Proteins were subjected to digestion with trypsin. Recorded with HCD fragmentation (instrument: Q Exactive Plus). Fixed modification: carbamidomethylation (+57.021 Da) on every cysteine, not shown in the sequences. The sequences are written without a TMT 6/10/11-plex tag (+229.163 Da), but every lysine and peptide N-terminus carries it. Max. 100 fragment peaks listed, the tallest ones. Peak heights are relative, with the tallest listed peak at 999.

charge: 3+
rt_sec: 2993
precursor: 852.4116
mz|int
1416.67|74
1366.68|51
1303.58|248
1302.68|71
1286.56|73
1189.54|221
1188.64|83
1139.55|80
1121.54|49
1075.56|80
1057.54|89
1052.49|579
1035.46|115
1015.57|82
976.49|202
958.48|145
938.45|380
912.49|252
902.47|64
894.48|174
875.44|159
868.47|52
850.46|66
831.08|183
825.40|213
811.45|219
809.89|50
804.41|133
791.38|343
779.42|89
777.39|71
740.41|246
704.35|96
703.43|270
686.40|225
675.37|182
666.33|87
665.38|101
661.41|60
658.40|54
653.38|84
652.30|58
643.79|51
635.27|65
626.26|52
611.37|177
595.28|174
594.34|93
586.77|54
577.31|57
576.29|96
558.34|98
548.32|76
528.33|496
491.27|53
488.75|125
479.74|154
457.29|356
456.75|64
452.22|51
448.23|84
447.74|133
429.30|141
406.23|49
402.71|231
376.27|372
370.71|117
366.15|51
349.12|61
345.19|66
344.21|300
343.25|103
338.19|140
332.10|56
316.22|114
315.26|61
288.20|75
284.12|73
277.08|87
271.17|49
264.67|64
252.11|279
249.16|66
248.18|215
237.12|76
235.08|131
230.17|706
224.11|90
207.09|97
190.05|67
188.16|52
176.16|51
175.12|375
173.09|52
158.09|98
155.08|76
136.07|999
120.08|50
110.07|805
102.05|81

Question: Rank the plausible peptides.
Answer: NLAM[Oxidation]EATYINHNFSQQCLR (confidence 99%)

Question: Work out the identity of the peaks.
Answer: {"immonium E": 102.05, "immonium H": 110.07, "immonium F": 120.08, "immonium Y": 136.07, "internal-AT-H2O": 155.08, "y1-NH3": 158.09, "internal-AT": 173.09, "y1": 175.12, "internal-NH-CO": 224.11, "whole tag": 230.17, "internal-NH": 252.11, "y2-NH3": 271.17, "internal-M[Oxidation]E": 277.08, "y2": 288.20, "a1": 316.22, "b1": 344.21, "internal-NHN": 366.15, "a2": 429.30, "y3": 448.23, "b2": 457.29, "b3": 528.33, "y4": 576.29, "y9-NH3++": 586.77, "y9++": 595.28, "b4-CH4SO": 611.37, "y10-NH3++": 643.79, "y10++": 652.30, "b4": 675.37, "y5": 704.35, "b5-CH4SO": 740.41, "y6": 791.38, "b5": 804.41, "b6-CH4SO": 811.45, "prec-CH4SO+++": 831.08, "b6": 875.44, "b7-CH4SO": 912.49, "y7": 938.45, "b7-H2O": 958.48, "b7": 976.49, "y8-NH3": 1035.46, "y8": 1052.49, "b8-CH4SO": 1075.56, "b8-H2O": 1121.54, "b8": 1139.55, "b9-CH4SO": 1188.64, "y9": 1189.54, "y10-NH3": 1286.56, "b10-CH4SO": 1302.68, "y10": 1303.58, "b10": 1366.68, "y11": 1416.67}